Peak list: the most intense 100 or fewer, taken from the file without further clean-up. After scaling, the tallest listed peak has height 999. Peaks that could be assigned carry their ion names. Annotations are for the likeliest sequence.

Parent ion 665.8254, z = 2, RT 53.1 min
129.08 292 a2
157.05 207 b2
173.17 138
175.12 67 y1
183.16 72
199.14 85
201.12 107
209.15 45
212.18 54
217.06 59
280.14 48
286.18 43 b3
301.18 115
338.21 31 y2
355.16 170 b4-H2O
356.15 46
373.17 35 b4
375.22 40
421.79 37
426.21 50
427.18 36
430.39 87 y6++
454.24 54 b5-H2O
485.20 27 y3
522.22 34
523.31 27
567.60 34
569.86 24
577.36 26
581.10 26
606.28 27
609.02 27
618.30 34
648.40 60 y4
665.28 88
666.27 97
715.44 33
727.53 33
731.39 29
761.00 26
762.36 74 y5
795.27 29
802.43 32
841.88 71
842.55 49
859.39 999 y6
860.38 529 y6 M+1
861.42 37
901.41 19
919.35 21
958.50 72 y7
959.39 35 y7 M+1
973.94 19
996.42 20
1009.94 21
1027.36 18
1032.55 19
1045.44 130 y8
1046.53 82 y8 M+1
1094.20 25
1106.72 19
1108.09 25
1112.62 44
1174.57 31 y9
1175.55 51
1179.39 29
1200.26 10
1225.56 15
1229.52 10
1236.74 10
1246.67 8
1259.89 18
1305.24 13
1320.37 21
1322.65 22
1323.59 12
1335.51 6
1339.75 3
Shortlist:
- GVESVPNYFYR 99%
Mods: none
Formula: C62H87N15O18
Error: +0.7 ppm
Explained intensity: 58%
Cleavages seen: 9 of 10
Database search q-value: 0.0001
Neutral mass: 1329.636 Da
Order taken from the database: G1-V2

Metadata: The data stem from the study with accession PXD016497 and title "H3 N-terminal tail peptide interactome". The sample was taken from Xenopus laevis. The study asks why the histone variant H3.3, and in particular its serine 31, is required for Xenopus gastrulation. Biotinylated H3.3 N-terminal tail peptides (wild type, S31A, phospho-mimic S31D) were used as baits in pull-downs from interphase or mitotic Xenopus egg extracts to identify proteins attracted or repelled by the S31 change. Sample details: material: egg extract; extract: biotinylated H3.3 N-terminal tail peptide pull-down, streptavidin beads. Enzyme used for proteolysis: trypsin. Data were collected with HCD fragmentation on Orbitrap Fusion. Fragment masses are of low resolution, good to about 0.5 m/z.